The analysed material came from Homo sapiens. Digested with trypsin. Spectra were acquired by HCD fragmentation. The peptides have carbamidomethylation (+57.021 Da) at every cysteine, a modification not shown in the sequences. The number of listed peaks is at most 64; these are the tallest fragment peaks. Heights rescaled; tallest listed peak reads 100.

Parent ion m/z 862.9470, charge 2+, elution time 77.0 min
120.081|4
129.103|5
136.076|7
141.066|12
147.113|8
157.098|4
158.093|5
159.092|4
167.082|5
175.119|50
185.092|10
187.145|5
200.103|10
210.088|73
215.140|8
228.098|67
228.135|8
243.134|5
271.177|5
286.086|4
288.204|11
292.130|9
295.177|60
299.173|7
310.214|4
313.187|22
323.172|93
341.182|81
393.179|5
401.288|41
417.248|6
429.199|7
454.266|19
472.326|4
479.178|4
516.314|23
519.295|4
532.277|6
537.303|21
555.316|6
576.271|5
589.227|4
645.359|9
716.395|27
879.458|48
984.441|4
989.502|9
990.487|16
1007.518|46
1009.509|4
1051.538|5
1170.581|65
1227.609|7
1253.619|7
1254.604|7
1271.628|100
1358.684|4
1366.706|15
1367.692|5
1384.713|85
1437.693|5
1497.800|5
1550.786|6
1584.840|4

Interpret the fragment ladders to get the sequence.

The precursor at m/z 862.9470 with charge 2+ has a neutral mass of 1723.879 Da.

y ladder from the C-terminus, baseline water + proton = 19.018:
y1 175.119: +156.101 = R
y2 288.204: +113.085 = L/I
y3 401.288: +113.084 = L/I
y4 516.314: +115.026 = D
y5 645.359: +129.045 = E
y6 716.395: +71.036 = A
y7 879.458: +163.063 = Y
y8 1007.518: +128.060 = Q
y9 1170.581: +163.063 = Y
y10 1271.628: +101.047 = T
y11 1384.713: +113.085 = L/I
y12 1497.800: +113.087 = L/I
y13 1584.840: +87.040 = S
Mass difference, last y ion to MH+: 140.05 = P with the terminal +43.01

b ions, from the N-terminus, starting at a proton (1.007):
b1 141.066: +140.059 = P with the terminal +43.01
b2 228.098: +87.032 = S
b3 341.182: +113.084 = L/I
b4 454.266: +113.084 = L/I
b5 555.316: +101.050 = T
b(n) 1009.509: +454.193 = an open gap
b(n) 1437.693: +428.184 = an open gap
b(n) 1550.786: +113.093 = L/I
The gap from the last b ion to the whole peptide (MH+, less water) is 156.09, which corresponds to R

We match the spectrum to [Carbamyl]-PSILTYQYAEDLIR, calculated mass 1723.878 Da. Telling L from I takes more than these masses.

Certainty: near certain
Labelled peaks: Imm-Y = 136.08, b1 = 141.07, y1-NH3 = 158.09, y1 = 175.12, internal-LT-CO = 187.15, a2 = 200.10, b2-H2O = 210.09, internal-LT = 215.14, b2 = 228.10, y2-NH3 = 271.18, y2 = 288.20, internal-YQ = 292.13, a3 = 313.19, b3-H2O = 323.17, b3 = 341.18, internal-TYQ = 393.18, y3 = 401.29, internal-AEDL = 429.20, b4 = 454.27, internal-YAED = 479.18, y4 = 516.31, b5-H2O = 537.30, b5 = 555.32, y5 = 645.36, y6 = 716.40, y7 = 879.46, y8-H2O = 989.50, y8-NH3 = 990.49, y8 = 1007.52, b8 = 1009.51, y9 = 1170.58, y10-H2O = 1253.62, y10-NH3 = 1254.60, y10 = 1271.63, y11-H2O = 1366.71, y11-NH3 = 1367.69, y11 = 1384.71, b12 = 1437.69, y12 = 1497.80, b13 = 1550.79, y13 = 1584.84